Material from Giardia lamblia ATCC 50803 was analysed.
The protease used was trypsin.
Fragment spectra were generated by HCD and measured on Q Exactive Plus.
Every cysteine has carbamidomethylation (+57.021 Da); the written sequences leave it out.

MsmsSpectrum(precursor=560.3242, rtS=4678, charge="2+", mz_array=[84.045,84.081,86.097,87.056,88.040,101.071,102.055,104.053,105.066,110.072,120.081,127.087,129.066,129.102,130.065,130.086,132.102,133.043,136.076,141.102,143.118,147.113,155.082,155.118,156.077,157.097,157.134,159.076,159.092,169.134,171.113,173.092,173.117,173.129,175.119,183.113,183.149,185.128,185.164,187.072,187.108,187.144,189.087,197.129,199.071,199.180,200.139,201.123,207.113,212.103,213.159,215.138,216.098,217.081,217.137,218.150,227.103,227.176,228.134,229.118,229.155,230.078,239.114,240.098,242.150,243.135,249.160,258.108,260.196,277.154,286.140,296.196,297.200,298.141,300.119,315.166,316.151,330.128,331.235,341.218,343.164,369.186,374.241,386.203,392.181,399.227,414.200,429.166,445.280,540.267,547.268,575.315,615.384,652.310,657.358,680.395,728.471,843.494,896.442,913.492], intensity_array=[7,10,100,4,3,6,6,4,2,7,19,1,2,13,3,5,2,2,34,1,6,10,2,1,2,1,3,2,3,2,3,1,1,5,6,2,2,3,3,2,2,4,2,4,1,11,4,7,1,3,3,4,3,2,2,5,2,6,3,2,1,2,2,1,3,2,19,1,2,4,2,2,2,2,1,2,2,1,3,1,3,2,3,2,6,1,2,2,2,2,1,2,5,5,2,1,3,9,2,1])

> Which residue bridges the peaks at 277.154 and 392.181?
The spacing comes out at 115.027. That corresponds to aspartate (D), residue mass 115.027.

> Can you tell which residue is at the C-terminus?
Residue: lysine (K).

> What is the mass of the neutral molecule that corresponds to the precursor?
It is 1118.634 Da, since (m/z − 1.00728) × 2 gives that value.

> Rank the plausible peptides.
YIDLLNGLAK
Match confidence: very high
Next best: n/a

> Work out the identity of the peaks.
84.081 [immonium K-NH3], 86.097 [immonium L/I], 87.056 [immonium N], 88.040 [immonium D], 129.102 [y1-H2O], 130.086 [y1-NH3], 136.076 [immonium Y], 143.118 [internal GL-CO], 147.113 [y1], 157.134 [internal LA-CO], 171.113 [internal GL], 185.128 [internal LA], 199.180 [internal LL-CO], 200.139 [y2-H2O], 201.123 [y2-NH3], 218.150 [y2], 227.176 [internal LL], 228.134 [internal LN], 229.118 [internal ID], 242.150 [internal GLA], 249.160 [a2], 277.154 [b2], 331.235 [y3], 341.218 [internal LLN], 392.181 [b3], 615.384 [y6], 728.471 [y7], 843.494 [y8]

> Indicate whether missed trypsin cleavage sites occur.
No missed sites.